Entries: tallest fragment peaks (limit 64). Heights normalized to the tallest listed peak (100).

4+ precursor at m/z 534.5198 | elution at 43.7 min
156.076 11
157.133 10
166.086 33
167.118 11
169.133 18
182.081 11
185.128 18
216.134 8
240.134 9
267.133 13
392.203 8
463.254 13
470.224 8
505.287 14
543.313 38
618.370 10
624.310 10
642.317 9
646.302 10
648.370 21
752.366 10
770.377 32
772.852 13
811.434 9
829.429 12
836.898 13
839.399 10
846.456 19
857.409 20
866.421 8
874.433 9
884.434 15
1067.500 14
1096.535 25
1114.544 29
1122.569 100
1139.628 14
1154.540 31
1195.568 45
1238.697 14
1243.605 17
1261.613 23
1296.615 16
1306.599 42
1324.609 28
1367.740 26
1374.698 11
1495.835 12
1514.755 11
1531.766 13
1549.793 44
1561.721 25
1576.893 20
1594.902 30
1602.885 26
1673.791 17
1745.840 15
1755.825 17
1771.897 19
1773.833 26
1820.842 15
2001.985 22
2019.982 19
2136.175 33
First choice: ENRELQSKEFLSAKEETP
Match probability: 0.90
Alternatives: none
Modified residues: none
Formula: C91H147N25O34
Theoretical neutral mass: 2134.0542 Da
Precursor mass error: -1.9 ppm
Explained intensity: 21%
Cleavages seen: 7 of 17
From protein: Equilibrative nucleobase transporter 1 (SLC43A3, Q8NBI5)
Location: 242-259
Observed mass: 2134.050 Da
Order taken from the database: E1-L5, K8-E9, S12-T17
Ion assignments: 642.317 b5 | 770.377 b6 +Q | 857.409 b7 +S | 1114.544 b9 +KE | 1261.613 b10 +F | 1374.698 b11 +L | 2019.982 b17 | 624.310 b5-H2O | 752.366 b6-H2O | 839.399 b7-H2O | 1096.535 b9-H2O | 1243.605 b10-H2O | 1514.755 b13-H2O | 1771.897 b15-H2O | 2001.985 b17-H2O

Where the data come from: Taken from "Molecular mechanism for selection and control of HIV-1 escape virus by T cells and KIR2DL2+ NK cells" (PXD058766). Species listed for the study: Homo sapiens and Human immunodeficiency virus 1. Recorded for this sample: strain: CD4.221-C*12:02; material: B lymphoblastoid cells; treatment: HIV-1 NL4-3 infection; genotype: virus wild type; time: 3 days post infection; extract: HLA class I peptides (W6/32 immunoprecipitation); fraction: odd fraction pool. No digest: the peptides were measured without adding a protease. Data were collected on Q Exactive HF.